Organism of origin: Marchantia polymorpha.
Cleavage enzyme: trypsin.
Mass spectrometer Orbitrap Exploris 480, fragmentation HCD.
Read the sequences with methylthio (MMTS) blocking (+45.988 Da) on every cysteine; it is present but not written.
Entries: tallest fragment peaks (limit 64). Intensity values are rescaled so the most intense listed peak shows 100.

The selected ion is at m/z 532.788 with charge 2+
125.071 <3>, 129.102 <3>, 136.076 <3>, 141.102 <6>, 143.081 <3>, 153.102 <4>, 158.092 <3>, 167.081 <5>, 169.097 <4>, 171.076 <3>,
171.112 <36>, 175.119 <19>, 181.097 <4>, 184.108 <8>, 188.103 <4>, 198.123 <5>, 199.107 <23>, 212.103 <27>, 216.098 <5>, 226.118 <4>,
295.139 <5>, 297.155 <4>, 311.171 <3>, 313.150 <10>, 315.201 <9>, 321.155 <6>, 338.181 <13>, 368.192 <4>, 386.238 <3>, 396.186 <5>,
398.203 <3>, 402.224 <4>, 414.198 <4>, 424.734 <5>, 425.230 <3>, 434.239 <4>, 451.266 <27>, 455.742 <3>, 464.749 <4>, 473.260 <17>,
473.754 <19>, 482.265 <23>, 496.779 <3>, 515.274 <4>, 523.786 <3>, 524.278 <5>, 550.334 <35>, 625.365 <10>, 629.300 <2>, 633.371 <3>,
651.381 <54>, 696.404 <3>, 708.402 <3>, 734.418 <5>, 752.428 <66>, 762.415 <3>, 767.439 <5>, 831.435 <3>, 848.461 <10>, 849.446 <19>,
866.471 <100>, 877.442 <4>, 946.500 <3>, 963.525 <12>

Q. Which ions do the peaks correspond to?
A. imm Y at 136.076 | y1-NH3 at 158.092 | a2 at 171.112 | y1 at 175.119 | b2-H2O at 181.097 | PN-CO internal at 184.108 | NT-CO internal at 188.103 | b2 at 199.107 | PN internal at 212.103 | NT internal at 216.098 | b3-H2O at 295.139 | b3 at 313.150 | y2-NH3 at 321.155 | y2 at 338.181 | b4-H2O at 396.186 | b4 at 414.198 | y7-H2O²⁺ at 424.734 | y7-NH3²⁺ at 425.230 | y3-NH3 at 434.239 | y3 at 451.266 | y8-H2O²⁺ at 473.260 | y8-NH3²⁺ at 473.754 | y8²⁺ at 482.265 | precursor-H2O²⁺ at 523.786 | precursor-NH3²⁺ at 524.278 | y4 at 550.334 | y5-H2O at 633.371 | y5 at 651.381 | y6-H2O at 734.418 | y6 at 752.428 | y7-H2O at 848.461 | y7-NH3 at 849.446 | y7 at 866.471 | y8-NH3 at 946.500 | y8 at 963.525

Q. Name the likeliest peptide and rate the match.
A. TPNTTVLYR
Reliability: 0.99

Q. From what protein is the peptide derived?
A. EF-hand domain-containing protein (AXG93_4491s1180, A0A176WQD5), residues 325 to 333.